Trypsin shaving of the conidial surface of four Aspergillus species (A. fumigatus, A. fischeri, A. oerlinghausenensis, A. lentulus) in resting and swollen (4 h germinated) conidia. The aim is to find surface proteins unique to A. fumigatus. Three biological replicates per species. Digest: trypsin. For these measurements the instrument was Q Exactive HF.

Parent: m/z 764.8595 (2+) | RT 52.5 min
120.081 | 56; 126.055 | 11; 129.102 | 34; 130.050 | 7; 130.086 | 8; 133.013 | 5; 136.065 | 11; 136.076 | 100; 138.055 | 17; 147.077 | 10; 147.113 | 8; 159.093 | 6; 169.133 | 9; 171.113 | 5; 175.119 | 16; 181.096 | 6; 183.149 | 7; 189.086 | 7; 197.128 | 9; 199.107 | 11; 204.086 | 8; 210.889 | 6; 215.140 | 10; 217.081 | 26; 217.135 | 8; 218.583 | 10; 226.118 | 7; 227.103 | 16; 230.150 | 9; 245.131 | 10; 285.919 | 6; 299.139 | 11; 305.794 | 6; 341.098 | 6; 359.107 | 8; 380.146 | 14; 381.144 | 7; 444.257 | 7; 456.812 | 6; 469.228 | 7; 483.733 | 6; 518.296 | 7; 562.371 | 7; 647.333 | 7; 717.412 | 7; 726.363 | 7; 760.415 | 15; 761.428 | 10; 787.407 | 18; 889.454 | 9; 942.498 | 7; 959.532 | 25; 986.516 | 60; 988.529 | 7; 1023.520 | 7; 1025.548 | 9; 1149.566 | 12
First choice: TDYYPEIELTER (99%)
Modified residues: none | Formula: C68H101N15O25 | Calculated monoisotopic mass: 1527.7093 Da | Intensity explained: 37% | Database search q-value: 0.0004 | Order taken from the database: T1-D2, L9-E11
Peaks accounted for: 136.08 is Y immonium, 175.12 is y1, 189.09 is a2, 217.08 is b2, 380.15 is b3, 469.23 is int(PEIE), 518.30 is y4, 647.33 is y5, 760.42 is y6, 889.45 is y7, 986.52 is y8, 1149.57 is y9